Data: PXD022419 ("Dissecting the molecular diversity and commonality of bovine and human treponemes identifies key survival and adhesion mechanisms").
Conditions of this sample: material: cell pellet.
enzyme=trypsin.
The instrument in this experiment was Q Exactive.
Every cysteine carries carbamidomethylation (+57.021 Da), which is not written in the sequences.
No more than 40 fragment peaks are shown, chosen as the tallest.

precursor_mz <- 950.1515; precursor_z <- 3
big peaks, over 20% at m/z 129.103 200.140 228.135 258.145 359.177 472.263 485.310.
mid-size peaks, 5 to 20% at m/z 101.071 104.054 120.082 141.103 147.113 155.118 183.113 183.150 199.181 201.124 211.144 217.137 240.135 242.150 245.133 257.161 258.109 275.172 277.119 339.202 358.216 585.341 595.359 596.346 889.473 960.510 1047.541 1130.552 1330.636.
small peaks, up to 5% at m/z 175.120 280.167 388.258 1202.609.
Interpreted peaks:
147.113 → y1
275.172 → y2
388.258 → y3
485.310 → y4
889.473 → y7
960.510 → y8
1047.541 → y9
228.135 → b2
359.177 → b3
472.263 → b4
585.341 → b5
129.103 → y1-H2O
257.161 → y2-H2O
258.145 → y2-NH3
596.346 → y5-NH3
200.140 → a2
183.113 → int(SL-H2O)
183.150 → int(PI-CO)
201.124 → int(SL)
211.144 → int(PI)
217.137 → int(IM-CO)
242.150 → int(IQ)
245.133 → int(IM)
258.109 → int(QE)
277.119 → int(FE)
339.202 → int(QPI)
358.216 → int(IML)
101.071 → immonium Q
104.054 → immonium M
120.082 → immonium F
Potential peptides:
  NIMLLLNQEEKDCSLSAFEQPIQK | 90%
Mods: only the fixed ones; Elemental formula: C123H202N32O41S2; Error: +6.3 ppm; Bonds covered: 11 of 23; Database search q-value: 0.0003; Source protein: PQQ-binding-like beta-propeller repeat protein (FUT82_05460, A0A0B7GUK1); Protein positions: 318-341; Stretches of unproven order: N1-I2, L6-L15, F18-Q20